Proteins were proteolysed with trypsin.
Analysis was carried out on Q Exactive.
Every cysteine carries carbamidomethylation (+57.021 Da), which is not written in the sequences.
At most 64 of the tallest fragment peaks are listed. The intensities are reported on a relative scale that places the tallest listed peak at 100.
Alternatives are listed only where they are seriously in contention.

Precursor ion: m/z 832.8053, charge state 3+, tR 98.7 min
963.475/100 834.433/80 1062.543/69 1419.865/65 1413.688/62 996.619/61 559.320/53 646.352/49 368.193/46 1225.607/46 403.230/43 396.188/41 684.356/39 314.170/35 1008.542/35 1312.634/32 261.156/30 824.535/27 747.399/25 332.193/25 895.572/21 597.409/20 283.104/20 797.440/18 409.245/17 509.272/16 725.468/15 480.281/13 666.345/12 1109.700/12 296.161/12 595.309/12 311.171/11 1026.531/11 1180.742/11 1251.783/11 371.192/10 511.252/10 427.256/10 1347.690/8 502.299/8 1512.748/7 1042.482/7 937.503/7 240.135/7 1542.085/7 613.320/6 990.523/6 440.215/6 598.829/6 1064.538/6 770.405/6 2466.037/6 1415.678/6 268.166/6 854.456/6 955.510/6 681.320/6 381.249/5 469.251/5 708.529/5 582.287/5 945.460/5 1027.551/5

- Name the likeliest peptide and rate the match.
  [-17.0265]-QGNIIDGWPIPAAAITAVQPLVIR (0.99)

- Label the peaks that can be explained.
  y5 (597.409) | y6 (725.468) | y7 (824.535) | y8 (895.572) | y9 (996.619) | y10 (1109.700) | y11 (1180.742) | y12 (1251.783) | y14 (1419.865) | b3 (283.104) | b4 (396.188) | b5 (509.272) | b7 (681.320) | a4 (368.193) | internal-PAA (240.135) | internal-PAAA (311.171)
Probable second peptide in the scan: EALLADAIGTAIGAAMGTSTVTSYVESTSGVAAGGK [z=4] - y3 (261.156) | b3 (314.170) | y4 (332.193) | y5 (403.230) | b4 (427.256) | y6 (502.299) | y7 (559.320) | b6 (613.320) | y8 (646.352) | b7 (684.356) | y9 (747.399) | b8 (797.440) | y10 (834.433) | b10 (955.510) | y11 (963.475) | y12 (1062.543) | y13 (1225.607) | y14 (1312.634) | y15 (1413.688) | y16 (1512.748)